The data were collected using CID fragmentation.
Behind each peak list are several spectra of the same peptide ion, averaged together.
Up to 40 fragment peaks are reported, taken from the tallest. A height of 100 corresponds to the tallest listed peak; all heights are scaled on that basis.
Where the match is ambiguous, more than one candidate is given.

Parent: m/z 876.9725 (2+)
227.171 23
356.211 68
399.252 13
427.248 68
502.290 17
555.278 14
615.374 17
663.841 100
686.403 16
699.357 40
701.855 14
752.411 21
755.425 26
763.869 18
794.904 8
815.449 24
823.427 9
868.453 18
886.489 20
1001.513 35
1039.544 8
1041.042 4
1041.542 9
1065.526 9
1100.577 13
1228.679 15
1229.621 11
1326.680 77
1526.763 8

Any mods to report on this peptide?
None.

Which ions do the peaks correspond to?
y4 502.290
y5 615.374
y6 686.403
y7 815.449
y8 886.489
y9 1001.513
y10 1100.577
y11 1229.621
y12 1326.680
y12^2+ 663.841
y13^2+ 699.357
y14 1526.763
y14^2+ 763.869
b2 227.171
b3 356.211
b4 427.248
b7 752.411
a4 399.252
parent-17^2+ 868.453

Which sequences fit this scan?
* LLEAPEVDAEALLVDR: very high, 99%